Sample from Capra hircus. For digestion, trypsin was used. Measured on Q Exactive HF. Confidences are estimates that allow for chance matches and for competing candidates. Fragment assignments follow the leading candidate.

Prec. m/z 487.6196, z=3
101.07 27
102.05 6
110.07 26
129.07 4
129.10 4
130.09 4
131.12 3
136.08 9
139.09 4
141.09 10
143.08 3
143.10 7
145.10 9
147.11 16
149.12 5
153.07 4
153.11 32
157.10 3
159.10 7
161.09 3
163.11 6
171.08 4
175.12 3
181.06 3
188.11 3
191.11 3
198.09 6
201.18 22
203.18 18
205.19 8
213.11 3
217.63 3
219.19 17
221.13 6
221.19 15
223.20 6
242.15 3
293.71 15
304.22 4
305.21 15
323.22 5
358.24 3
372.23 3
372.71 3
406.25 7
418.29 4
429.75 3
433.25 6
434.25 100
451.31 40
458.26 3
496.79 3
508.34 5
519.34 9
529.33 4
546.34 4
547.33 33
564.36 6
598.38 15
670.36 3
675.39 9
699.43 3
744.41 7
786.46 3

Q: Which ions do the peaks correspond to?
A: b1 (434.25) | y1 (451.31) | b2 (547.33) | Q immonium (101.07) | whole tag (305.21) | y2 (598.38) | b3 (675.39) | a2 (519.34) | a1 (406.25) | b4-H2O (744.41) | E immonium (102.05) | b2-H2O (529.33) | y3 (699.43) | y4 (786.46)

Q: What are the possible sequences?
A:
  [iTRAQ8plex]-ELQSTFK[iTRAQ8plex]: secure

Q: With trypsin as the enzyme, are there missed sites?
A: No missed sites.

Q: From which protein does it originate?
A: EF-hand domain family member D2 (EFHD2, A0A452EMK0), residues 234 to 240.